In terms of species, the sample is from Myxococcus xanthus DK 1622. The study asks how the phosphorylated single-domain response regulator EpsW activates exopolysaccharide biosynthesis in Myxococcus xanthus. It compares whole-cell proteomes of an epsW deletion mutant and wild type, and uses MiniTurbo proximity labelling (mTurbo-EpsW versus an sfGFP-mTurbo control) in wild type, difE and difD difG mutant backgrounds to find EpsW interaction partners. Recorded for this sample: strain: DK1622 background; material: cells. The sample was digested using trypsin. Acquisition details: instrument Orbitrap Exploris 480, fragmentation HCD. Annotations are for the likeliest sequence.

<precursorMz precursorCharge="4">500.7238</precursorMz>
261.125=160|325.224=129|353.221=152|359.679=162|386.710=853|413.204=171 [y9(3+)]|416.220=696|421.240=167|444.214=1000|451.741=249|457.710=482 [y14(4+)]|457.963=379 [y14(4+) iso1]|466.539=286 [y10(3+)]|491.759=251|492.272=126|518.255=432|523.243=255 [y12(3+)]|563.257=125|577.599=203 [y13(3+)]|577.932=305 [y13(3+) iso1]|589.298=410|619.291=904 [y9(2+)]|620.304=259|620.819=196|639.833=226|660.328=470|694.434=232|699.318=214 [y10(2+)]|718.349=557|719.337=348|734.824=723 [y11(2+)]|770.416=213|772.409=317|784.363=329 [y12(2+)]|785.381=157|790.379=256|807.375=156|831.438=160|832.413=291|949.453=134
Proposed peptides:
  DGPYVAC(+57.02)PNKEC(+57.02)DYRR (prob. 0.90)
Elemental formula: C83H126N26O28S2
Monoisotopic mass: 1998.8676 Da
Precursor error: -0.8 ppm
Matched intensity: 32%
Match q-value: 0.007
From protein: DNA topoisomerase 1 (topA, Q1D812)
Observed mass: 1998.866 Da